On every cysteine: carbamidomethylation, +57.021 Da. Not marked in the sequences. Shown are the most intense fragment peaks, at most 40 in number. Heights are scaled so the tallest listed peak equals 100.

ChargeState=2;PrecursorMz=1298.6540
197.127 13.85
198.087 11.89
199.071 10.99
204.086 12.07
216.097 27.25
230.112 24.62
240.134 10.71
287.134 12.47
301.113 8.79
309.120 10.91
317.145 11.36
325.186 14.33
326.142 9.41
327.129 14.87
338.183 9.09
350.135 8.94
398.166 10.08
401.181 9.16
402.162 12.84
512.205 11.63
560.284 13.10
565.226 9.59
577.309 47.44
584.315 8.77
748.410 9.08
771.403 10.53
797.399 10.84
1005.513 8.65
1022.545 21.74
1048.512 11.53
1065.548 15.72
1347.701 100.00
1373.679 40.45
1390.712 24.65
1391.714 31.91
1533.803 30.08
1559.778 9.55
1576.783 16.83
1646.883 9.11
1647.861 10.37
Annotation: -
Best hit: no peptide assigned
Precursor neutral mass: 2595.293 Da

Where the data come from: Digestion of the proteins employed trypsin. MS/MS fragmentation: HCD.